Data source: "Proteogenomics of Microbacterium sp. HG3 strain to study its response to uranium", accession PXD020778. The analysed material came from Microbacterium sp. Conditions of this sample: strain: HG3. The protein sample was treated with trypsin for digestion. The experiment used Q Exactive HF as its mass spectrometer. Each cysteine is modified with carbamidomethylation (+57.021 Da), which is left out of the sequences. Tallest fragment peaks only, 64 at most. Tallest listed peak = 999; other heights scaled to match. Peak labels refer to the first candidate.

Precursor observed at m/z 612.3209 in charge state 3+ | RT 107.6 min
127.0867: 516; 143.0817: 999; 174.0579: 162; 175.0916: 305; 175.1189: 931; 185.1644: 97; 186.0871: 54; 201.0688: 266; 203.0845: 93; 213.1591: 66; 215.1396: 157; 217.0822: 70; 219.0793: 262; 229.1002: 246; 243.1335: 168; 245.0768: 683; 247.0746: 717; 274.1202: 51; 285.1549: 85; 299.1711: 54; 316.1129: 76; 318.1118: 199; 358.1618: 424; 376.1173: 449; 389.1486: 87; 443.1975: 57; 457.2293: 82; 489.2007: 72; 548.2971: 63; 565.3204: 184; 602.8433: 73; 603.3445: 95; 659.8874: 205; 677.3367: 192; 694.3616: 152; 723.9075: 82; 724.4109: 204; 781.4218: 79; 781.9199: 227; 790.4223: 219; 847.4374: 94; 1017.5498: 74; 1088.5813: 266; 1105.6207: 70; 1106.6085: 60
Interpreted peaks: b2 = 143.08, y1 = 175.12, b3 = 274.12, internal VAN = 285.15, internal ANL = 299.17, internal AMD = 318.11, internal DEL = 358.16, internal MDE = 376.12, b4 = 389.15, internal DELV = 457.23, internal MDEL = 489.20, y4-NH3 = 548.30, y4 = 565.32, y10++ = 602.84, y10++ isotope = 603.34, y5-NH3 = 677.34, y5 = 694.36, y12++ = 723.91, y13++ = 781.42, y6-NH3 = 790.42, y8-NH3 = 1017.55, y9-NH3 = 1088.58, y9 = 1105.62
Peptide candidates:
  AAMDELVANLIEAYRR | 99%
Formula: C79H131N23O25S
Theoretical neutral mass: 1833.9407 Da
Precursor error: +0.1 ppm
Intensity explained: 51%
Precursor neutral mass: 1833.941 Da
Order not fixed by the main ion series: E5-L6, A8-I11, A13-R15